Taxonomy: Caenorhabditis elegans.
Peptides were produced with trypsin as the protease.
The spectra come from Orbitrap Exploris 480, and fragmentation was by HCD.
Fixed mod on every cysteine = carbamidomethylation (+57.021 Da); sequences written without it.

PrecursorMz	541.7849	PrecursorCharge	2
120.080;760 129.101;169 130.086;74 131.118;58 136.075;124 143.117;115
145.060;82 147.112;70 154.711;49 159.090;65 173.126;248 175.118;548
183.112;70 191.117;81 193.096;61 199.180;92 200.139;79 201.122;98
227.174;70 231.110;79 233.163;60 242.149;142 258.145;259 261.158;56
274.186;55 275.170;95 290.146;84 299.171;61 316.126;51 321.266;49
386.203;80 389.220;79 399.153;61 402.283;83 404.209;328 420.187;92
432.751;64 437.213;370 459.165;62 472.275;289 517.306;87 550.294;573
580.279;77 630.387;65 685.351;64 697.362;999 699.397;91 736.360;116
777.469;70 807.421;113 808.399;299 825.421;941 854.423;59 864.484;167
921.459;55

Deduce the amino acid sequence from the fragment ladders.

Neutral precursor mass: 1081.555 Da, from m/z 541.7849 at charge 2+.

y fragments, read from the C-terminus, starting with one water and one proton (19.018):
y1 175.118: +156.100 = R
y2 290.146: +115.028 = D
y3 437.213: +147.067 = F
y4 550.294: +113.081 = L/I
y5 697.362: +147.068 = F
y6 825.421: +128.059 = Q
How far from the last y ion to MH+? 257.14 = a gap, perhaps E + K, or R + T

Stepping through the b ions from the N-terminus, beginning from a proton (1.007):
b2 145.060: +144.053 = a gap, perhaps G + S
b3 258.145: +113.085 = L/I
b4 386.203: +128.058 = Q

Putting the steps together: <gap 144.053>LQFLFDR. This is not a full sequence. I and L are not distinguished.

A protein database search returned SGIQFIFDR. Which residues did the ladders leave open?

- SG: calculated 144.053, observed 144.053
Total: 1081.556 Da calculated, 1081.555 Da from the precursor.

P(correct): 0.99
Peaks accounted for: 120.080 is imm(F), 145.060 is b2, 175.118 is y1, 233.163 is internal FI-CO, 242.149 is internal IQ, 258.145 is b3, 261.158 is internal FI, 290.146 is y2, 299.171 is internal GIQ, 386.203 is b4, 404.209 is y6-H2O^2, 420.187 is y3-NH3, 437.213 is y3, 550.294 is y4, 697.362 is y5, 807.421 is y6-H2O, 808.399 is y6-NH3, 825.421 is y6